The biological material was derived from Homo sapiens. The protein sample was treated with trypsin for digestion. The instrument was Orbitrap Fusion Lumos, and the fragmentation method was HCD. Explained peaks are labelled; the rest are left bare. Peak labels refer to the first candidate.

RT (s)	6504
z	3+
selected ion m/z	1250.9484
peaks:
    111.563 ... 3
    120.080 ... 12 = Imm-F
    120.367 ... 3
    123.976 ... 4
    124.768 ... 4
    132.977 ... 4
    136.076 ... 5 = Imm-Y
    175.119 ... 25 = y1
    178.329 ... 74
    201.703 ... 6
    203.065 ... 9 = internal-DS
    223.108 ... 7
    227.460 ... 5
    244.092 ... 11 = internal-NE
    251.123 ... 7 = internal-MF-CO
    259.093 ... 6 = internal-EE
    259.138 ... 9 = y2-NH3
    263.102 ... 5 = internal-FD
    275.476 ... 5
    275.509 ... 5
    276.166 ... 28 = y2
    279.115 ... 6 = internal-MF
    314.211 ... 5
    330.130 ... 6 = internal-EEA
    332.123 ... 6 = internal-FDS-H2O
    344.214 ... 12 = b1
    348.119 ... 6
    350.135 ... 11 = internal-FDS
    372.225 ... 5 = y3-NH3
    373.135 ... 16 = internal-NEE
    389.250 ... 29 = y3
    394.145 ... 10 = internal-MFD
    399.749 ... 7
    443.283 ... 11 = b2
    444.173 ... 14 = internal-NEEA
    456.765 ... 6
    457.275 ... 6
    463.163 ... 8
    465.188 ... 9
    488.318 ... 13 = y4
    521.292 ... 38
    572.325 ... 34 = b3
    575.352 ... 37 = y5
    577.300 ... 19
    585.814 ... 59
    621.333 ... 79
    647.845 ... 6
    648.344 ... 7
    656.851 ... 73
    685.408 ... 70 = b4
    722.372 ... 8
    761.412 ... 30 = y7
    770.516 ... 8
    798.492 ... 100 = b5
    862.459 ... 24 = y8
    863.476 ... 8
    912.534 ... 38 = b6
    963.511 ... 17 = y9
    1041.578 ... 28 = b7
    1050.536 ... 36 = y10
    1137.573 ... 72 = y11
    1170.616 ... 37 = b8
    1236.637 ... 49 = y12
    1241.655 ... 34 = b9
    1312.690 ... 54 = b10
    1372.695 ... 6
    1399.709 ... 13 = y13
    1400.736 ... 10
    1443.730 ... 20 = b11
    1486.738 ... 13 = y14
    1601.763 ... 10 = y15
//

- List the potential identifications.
  [+229.1629]-NVELINEEAAMFDSLLMDSYVSSTTGESVITR (confidence 99%)